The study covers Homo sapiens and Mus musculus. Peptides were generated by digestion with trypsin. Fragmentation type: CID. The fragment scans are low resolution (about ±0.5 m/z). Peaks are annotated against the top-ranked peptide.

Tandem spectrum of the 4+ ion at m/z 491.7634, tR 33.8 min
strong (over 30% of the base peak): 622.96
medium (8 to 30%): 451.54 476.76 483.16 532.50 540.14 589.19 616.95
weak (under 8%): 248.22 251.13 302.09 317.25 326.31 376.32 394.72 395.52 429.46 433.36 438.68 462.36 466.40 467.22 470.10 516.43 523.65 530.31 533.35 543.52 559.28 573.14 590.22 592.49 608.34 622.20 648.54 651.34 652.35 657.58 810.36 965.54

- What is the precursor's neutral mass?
  1963.024 Da, from (m/z − 1.00728) × 4.

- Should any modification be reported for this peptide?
  Yes, record a TMT 6/10/11-plex tag on the N-terminus, carbamidomethylation on C11 and a TMT 6/10/11-plex tag on K13.

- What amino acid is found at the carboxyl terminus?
  Lysine, written K.

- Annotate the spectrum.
  376.32 [y1] | 651.34 [y3] | 326.31 [y3(2+)] | 394.72 [y4(2+)] | 451.54 [y5(2+)] | 559.28 [y7(2+)] | 532.50 [b8(2+)] | 589.19 [b9(2+)] | 657.58 [b10(2+)] | 652.35 [y3 13C]

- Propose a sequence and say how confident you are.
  {"(+229.16)-GTFAQLSELHC(+57.02)DK(+229.16)": "very strong, 98%"}

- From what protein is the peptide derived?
  Hemoglobin subunit gamma-2 (HBG2, P69892, Homo sapiens), residues 84 to 96 (shared; other genes: 1).